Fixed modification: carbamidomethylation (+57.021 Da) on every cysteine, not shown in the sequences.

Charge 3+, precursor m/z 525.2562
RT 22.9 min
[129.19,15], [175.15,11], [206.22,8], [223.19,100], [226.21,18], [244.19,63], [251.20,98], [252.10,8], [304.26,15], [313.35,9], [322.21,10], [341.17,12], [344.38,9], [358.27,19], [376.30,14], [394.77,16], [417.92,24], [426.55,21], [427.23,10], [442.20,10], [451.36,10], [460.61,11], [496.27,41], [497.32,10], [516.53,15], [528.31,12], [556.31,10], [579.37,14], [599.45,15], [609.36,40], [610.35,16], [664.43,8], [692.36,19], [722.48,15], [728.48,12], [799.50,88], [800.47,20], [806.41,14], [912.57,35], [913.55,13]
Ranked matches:
1) GAM(ox)HSHNTLIYSAR: 99%
PTMs: oxidation on M3; Mass error: +0.0 ppm; Matched intensity: 21%; Observed mass: 1572.747 Da; Residues whose order the peaks leave open: G1-A2, M3-N7, Y11-S12
Marked peaks: 175.15 = y1+ +R, 496.27 = y4+ +YSA, 609.36 = y5+ +I, 722.48 = y6+ +L, 129.19 = b2+ +GA, 376.30 = b7++, 664.43 = b12++, 417.92 = b8-H2O++, 497.32 = y4+ 13C, 610.35 = y5+ 13C

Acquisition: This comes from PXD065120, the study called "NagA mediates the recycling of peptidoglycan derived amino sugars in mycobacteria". Organism of origin: Mycolicibacterium smegmatis. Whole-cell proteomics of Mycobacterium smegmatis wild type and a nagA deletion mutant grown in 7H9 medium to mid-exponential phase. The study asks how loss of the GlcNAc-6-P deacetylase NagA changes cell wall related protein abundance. Digest: trypsin. Spectrometer: Orbitrap Fusion. Fragment m/z values are accurate only to about 0.5.